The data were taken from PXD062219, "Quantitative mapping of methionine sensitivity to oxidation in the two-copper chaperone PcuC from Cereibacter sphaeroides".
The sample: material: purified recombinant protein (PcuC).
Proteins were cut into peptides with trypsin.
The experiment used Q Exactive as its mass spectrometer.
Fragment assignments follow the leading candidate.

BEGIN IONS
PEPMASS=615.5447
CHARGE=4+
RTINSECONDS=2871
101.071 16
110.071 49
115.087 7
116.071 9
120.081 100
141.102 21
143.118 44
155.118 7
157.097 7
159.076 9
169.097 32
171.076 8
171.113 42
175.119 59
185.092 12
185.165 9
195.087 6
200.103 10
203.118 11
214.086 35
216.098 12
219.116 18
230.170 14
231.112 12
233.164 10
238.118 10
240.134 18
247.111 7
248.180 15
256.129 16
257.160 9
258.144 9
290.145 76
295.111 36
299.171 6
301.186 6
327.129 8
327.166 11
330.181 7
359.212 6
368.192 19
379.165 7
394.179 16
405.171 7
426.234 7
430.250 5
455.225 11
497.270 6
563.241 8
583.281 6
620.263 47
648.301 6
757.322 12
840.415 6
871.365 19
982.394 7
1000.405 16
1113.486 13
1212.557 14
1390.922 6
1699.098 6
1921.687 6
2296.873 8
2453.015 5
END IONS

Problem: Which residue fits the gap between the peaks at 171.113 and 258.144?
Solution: The gap comes to 87.031. The residue that fits is serine (S), residue mass 87.032.

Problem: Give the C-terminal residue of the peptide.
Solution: Residue: arginine (R).

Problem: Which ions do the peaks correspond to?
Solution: Q immonium = 101.07, H immonium = 110.07, F immonium = 120.08, PA-CO internal = 141.10, a2 = 143.12, SP-CO internal = 157.10, AS internal = 159.08, PA internal = 169.10, b2 = 171.11, y1 = 175.12, SP internal = 185.09, HG internal = 195.09, AQ internal = 200.10, QS internal = 216.10, M[Oxidation]V-CO internal = 219.12, ASP-H2O internal = 238.12, b3-H2O = 240.13, M[Oxidation]V internal = 247.11, ASP internal = 256.13, b3 = 258.14, y2 = 290.15, FM[Oxidation] internal = 295.11, ASPA internal = 327.17, PAAQ internal = 368.19, y7++ = 379.17, FM[Oxidation]V internal = 394.18, y3 = 405.17, b5 = 426.23, PAAQS internal = 455.23, b6 = 497.27, y5 = 563.24, y6 = 620.26, y7 = 757.32, b10 = 840.42, y8 = 871.37, y9-H2O = 982.39, y9 = 1000.41, y10 = 1113.49, y11 = 1212.56

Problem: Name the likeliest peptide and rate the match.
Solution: VASPAAQSGAIFM[Oxidation]VIENHGASDDR 99%

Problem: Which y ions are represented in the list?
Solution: y1, y2, y3, y5, y6, y7, y8, y9, y10 and y11.

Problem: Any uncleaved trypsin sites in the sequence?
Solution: No missed cleavages.

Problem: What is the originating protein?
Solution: Copper chaperone PCu(A)C (D1114_16400, A0AAX1UHT2), residues 34 to 57.

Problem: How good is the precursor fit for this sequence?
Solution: Error in ppm: -2.0 (calculated m/z 615.5459).